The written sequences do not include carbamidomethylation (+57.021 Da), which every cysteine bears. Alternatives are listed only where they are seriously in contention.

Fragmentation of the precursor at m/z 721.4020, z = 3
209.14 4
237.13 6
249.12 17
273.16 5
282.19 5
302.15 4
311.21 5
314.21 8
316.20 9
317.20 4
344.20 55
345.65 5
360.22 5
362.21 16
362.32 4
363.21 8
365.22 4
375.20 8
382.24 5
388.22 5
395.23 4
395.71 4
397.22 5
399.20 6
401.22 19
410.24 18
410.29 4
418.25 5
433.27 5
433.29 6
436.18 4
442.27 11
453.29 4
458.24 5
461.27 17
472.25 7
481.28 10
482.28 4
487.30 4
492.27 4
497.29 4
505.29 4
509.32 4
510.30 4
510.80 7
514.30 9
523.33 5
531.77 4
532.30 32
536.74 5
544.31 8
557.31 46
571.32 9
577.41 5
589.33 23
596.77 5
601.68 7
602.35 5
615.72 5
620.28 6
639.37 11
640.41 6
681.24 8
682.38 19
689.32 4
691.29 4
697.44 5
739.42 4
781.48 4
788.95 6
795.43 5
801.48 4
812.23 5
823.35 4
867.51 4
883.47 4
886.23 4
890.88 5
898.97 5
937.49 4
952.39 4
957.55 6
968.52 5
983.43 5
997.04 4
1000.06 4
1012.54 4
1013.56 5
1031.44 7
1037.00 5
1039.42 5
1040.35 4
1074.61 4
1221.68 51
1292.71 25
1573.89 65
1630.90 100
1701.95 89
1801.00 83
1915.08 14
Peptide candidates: {"FTIVAGPLAAPLFAHVPGLDR": "90%"}
Calculated monoisotopic mass: 2161.2048 Da
Precursor mass error: -9.5 ppm
Intensity explained: 60%
Backbone bonds with an ion: 10 of 20
Source protein: ADP-heptose--LPS heptosyltransferase (CCNA_00390, A0A0H3C4G4)
Residues: 38-58
Organism: Caulobacter vibrioides
Measured neutral mass: 2161.184 Da
Order not fixed by the main ion series: F1-T2, P7-L8, P11-A14, H15-V16, P17-R21
What each peak is:
mz,ion
557.31,y5
397.22,y7^2
1221.68,y11
1292.71,y12
682.38,y13^2
1573.89,y15
1630.90,y16
1701.95,y17
1801.00,y18
957.55,y19^2
249.12,b2
362.21,b3
461.27,b4
532.30,b5
589.33,b6
344.20,b3-H2O
514.30,b5-H2O
571.32,b6-H2O
314.21,internal TIV

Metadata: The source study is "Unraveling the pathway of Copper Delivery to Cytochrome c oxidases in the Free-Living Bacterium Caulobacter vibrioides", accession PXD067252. This sample is of Caulobacter vibrioides NA1000 origin. Sample conditions: strain: NA1000; material: whole cells. Protease: trypsin. Acquisition was done on timsTOF Pro.